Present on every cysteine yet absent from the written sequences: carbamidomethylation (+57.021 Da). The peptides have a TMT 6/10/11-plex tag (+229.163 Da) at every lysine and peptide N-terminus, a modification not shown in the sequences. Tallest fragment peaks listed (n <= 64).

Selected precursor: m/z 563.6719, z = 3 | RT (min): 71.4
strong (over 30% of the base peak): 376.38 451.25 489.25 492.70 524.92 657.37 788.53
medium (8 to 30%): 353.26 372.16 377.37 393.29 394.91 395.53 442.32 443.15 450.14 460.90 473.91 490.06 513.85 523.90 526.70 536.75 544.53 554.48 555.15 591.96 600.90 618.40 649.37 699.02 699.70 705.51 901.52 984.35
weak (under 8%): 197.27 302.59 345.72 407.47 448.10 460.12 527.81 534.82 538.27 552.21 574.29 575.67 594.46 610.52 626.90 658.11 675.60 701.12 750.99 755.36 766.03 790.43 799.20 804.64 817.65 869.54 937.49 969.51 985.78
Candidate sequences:
1. ALTCIPVSELK	99%
Calculated monoisotopic mass: 1687.9948 Da
Mass error: -0.6 ppm
Bond coverage: 7 of 10
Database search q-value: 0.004
Assignments: 353.26 [y4^2+], 376.38 [y1], 377.37 [y1 isotope], 394.91 [b5^2+], 442.32 [y6-H2O^2+], 451.25 [y6^2+], 489.25 [y2], 490.06 [y2 isotope], 492.70 [b7^2+], 536.75 [b8^2+], 591.96 [b9-H2O^2+], 600.90 [b9^2+], 618.40 [y3], 657.37 [b10^2+], 675.60 [b4], 705.51 [y4], 788.53 [b5], 804.64 [y5], 901.52 [y6]

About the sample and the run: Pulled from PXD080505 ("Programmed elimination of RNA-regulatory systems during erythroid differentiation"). Species listed for the study: Homo sapiens and Mus musculus. Sample conditions: material: sorted blood reticulocytes; method: TMT multiplexed, SPS-MS3 with FAIMS; fraction: BPRP fraction 12. The protein sample was treated with trypsin for digestion. Fragmentation was done with CID. Expect fragment mass errors of up to 0.5 m/z.